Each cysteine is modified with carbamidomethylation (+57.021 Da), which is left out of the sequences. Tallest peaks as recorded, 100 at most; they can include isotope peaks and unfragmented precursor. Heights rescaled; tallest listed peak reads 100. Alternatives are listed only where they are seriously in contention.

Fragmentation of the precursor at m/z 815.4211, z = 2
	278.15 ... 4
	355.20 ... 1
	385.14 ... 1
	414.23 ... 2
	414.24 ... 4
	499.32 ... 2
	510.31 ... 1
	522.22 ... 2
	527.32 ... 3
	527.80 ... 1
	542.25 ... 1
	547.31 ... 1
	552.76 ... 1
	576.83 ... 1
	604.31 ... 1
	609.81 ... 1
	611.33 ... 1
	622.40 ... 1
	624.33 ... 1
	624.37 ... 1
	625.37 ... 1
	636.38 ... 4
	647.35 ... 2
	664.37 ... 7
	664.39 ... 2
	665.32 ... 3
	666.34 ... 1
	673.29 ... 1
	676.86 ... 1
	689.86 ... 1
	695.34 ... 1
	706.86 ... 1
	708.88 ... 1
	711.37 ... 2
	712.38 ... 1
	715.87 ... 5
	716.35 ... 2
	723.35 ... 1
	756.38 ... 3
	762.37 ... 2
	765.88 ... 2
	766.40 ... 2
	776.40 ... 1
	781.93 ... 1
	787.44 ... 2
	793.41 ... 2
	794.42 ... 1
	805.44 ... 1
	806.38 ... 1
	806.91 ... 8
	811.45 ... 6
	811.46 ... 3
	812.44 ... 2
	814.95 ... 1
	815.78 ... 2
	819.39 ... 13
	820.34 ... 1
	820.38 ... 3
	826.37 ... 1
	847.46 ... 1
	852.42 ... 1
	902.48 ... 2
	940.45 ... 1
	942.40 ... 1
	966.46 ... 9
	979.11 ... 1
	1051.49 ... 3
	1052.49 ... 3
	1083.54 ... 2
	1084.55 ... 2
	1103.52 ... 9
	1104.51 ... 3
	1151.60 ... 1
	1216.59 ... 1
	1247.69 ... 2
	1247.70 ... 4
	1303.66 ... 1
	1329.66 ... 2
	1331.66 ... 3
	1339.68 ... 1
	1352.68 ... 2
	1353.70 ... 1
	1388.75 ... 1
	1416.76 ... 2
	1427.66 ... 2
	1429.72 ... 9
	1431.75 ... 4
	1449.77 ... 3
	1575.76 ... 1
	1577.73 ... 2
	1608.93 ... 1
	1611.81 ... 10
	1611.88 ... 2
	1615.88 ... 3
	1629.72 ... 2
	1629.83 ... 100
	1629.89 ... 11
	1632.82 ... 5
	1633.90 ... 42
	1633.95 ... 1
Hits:
* VTVNIHFPTVEDMK - 99%
Modified residues: none | Chemical formula: C73H116N18O22S | Calculated mass: 1628.8232 Da | Precursor mass error: +2.7 ppm | Intensity explained: 49% | Backbone bonds with an ion: 8 of 13 | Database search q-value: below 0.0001 | Source protein: SRPBCC domain-containing protein (D1632_03070, A0A3M7LDZ8) | Location: 125-138 | Measured neutral mass: 1628.828 Da | Order not shown by the fragments: V3-N4, P8-V10, E11-D12, M13-K14
Peaks accounted for: {"278.15": "y2", "414.24": "b4", "522.22": "y4", "527.32": "b5", "542.25": "internal PTVED", "636.38": "a6", "647.35": "b6-NH3", "664.37": "b6", "673.29": "internal PTVEDM", "676.86": "b12++", "706.86": "y12-NH3++", "765.88": "y13++", "806.91": "precursor-NH3++", "811.45": "b7", "819.39": "y7", "966.46": "y8", "1103.52": "y9", "1216.59": "y10", "1352.68": "b12", "1429.72": "y12", "1629.83": "precursor"}

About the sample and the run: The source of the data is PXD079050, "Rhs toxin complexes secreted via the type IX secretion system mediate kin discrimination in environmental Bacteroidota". The sample derives from Chryseobacterium nematophagum. Sample conditions: material: culture supernatant (secreted proteins); time: overnight culture; extract: TCA precipitation. Proteolysis was carried out with trypsin. For these measurements the instrument was timsTOF HT.